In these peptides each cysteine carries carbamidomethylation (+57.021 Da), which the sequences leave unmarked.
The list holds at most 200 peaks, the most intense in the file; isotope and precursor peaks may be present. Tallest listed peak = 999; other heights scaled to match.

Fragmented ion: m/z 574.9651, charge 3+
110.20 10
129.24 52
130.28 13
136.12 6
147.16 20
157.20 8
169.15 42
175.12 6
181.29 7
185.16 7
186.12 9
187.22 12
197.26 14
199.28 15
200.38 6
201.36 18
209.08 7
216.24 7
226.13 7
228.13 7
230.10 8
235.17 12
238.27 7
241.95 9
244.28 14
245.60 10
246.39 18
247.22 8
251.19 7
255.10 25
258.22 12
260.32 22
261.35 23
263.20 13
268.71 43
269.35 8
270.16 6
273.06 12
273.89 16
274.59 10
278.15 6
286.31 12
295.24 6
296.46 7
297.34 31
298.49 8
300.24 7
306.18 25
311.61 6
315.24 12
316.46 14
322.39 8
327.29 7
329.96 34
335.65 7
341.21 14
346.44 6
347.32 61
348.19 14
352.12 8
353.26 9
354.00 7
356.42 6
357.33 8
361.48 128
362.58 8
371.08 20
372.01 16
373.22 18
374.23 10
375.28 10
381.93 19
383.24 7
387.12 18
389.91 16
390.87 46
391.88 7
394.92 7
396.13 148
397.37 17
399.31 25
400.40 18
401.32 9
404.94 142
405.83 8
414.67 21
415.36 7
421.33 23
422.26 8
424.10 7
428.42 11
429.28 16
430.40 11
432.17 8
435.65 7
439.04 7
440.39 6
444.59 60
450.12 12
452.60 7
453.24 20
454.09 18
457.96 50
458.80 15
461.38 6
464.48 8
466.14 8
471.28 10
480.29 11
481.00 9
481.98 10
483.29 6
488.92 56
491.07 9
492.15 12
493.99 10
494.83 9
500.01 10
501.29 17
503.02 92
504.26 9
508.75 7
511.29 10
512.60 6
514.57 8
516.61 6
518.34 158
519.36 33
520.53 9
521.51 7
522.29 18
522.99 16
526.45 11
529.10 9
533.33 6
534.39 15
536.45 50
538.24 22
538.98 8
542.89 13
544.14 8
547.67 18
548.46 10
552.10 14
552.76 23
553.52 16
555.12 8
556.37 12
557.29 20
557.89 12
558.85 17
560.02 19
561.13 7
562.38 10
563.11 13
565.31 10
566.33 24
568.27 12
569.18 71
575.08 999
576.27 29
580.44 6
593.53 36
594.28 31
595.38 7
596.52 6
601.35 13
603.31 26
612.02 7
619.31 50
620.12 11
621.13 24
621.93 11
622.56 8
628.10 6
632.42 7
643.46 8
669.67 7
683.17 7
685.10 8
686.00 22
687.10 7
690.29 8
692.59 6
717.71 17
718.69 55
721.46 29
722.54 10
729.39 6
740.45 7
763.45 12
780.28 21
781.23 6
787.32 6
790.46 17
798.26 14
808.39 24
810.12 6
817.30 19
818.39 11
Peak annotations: Imm-H at 110.20, y1 at 147.16, y2 at 261.35, b2 at 286.31, b6 2+ at 361.48, b3 at 399.31, b7 2+ at 404.94, y3 at 421.33, y3 iso1 at 422.26, y8 2+ at 457.96, b9 2+ at 503.02, y4 at 518.34, b4 at 536.45, b10 2+ at 552.76, b5 at 593.53, y5 at 619.31, y5 iso1 at 620.12, b6 at 721.46, b6 iso1 at 722.54, b7 at 808.39
Peptide matches:
1) RELHGQSPVVTPCNK at M+1 (90%)
2) RSEKM(ox)VAPQYQELK (5%)
The evidence is split between these peptides.
PTMs: only the fixed ones; Monoisotopic mass: 1720.8679 Da; Explained intensity: 20%; Bond coverage: 12 of 14; Order not fixed by the main ion series: R1-E2, P8-V9

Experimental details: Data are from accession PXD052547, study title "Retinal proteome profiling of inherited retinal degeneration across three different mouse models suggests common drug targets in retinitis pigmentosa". The sample material stems from Mus musculus. Recorded for this sample: material: retina; genotype: RhoP23H/WT heterozygous; health: retinitis pigmentosa model (autosomal dominant). Proteolysis was carried out with trypsin. The fragmentation method was HCD, and the measurements were made on Orbitrap Fusion Lumos. MS2 resolution: low (0.5 m/z tolerance).